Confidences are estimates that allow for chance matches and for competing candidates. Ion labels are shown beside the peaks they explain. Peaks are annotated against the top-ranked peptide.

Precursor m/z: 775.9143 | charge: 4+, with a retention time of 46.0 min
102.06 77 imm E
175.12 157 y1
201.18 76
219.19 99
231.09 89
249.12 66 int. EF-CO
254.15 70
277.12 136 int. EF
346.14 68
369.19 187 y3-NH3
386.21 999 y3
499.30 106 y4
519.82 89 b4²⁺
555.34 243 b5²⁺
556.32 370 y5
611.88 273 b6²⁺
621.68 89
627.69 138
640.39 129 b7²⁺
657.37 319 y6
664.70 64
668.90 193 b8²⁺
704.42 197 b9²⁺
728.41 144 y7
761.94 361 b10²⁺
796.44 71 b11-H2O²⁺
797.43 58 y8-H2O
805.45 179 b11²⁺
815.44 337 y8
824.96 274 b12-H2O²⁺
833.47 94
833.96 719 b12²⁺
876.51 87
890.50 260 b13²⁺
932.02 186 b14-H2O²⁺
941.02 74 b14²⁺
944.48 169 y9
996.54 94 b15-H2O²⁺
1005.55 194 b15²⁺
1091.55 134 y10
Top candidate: [iTRAQ8plex]-K[iTRAQ8plex]TEAALGGADSGLTEFESATGIPNR (confident)
PTMs: an iTRAQ 8-plex tag on the N-terminus and an iTRAQ 8-plex tag on K1 | Precursor error: -0.5 ppm | Intensity explained: 89% | Bonds covered: 20 of 24 | Order taken from the database: K1-A4, P23-N24

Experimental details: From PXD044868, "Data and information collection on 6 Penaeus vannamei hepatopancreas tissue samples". Species sampled: Penaeus vannamei. Recorded for this sample: material: hepatopancreas; treatment: white spot syndrome virus infection; time: 12 h post infection. Proteolysis: trypsin. Instrument = Q Exactive HF.